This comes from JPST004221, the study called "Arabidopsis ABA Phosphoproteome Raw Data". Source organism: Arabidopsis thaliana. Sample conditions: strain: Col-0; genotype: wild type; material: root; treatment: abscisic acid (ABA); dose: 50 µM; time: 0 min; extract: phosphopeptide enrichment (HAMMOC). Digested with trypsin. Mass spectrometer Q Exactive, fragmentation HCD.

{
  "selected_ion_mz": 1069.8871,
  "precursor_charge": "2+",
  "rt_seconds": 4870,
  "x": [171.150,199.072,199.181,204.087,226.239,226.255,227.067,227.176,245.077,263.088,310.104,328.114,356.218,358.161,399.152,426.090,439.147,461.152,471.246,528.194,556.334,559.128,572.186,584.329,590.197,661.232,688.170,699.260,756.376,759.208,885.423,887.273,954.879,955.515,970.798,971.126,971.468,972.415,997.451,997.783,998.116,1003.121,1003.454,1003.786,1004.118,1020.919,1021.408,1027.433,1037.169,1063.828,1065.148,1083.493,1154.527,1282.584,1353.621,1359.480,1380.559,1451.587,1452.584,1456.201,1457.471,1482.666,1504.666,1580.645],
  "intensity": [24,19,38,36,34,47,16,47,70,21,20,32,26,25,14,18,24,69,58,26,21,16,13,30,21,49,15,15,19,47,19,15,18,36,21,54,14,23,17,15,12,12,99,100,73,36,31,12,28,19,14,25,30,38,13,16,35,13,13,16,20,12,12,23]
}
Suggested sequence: LLEDIGDES(ph)EAQAES(ph)EED - 0.99
PTMs: phosphorylation on S9 and phosphorylation on S15
Molecular formula: C79H125N19O46P2
Intensity explained: 46%
Cleavages seen: 11 of 17
Peak assignments:
mz,ion
199.181,a2
227.176,b2
245.077,y2-18
263.088,y2
356.218,b3
358.161,int LED
426.090,int ES(ph)E
461.152,y4-98
471.246,b4
556.334,a5
559.128,y4
584.329,b5
590.197,y5-98
661.232,y6-98
688.170,y5
756.376,b7
759.208,y6
885.423,b8
887.273,y7
1083.493,b10-98
1154.527,b11-98
1282.584,b12-98
1353.621,b13-98
1380.559,b12
1451.587,b13
1452.584,b13 M+1
1457.471,y13-98
1482.666,b14-98
1580.645,b14